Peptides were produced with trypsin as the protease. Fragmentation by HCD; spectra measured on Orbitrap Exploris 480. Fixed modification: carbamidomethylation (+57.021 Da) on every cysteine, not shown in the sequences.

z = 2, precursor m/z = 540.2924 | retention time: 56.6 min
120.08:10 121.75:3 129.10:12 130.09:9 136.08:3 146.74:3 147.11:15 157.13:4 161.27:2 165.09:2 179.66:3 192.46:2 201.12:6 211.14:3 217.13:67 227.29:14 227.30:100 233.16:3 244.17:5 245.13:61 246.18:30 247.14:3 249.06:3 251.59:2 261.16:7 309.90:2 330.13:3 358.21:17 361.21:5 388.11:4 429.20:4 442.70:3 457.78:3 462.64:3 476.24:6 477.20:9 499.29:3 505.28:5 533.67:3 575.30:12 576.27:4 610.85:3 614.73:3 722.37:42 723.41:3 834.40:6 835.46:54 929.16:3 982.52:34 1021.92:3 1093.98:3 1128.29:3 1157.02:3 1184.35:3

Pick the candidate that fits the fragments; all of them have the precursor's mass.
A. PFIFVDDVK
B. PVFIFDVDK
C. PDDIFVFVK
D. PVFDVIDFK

Option A, PFIFVDDVK. Matched b and y fragment ions: 12 for A, 4 for B, 4 for C and 2 for D.

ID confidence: almost certain
Assignments: [(217.13, "a2"), (245.13, "b2"), (835.46, "y7"), (722.37, "y6"), (982.52, "y8"), (246.18, "y2"), (358.21, "b3"), (147.11, "y1"), (129.10, "y1-H2O"), (575.30, "y5"), (120.08, "F immonium"), (130.09, "y1-NH3"), (477.20, "int FVDD"), (261.16, "int FI"), (476.24, "y4"), (834.40, "b7"), (505.28, "b4"), (361.21, "y3"), (429.20, "int VDDV"), (233.16, "int FI-CO"), (247.14, "int FV"), (330.13, "int VDD")]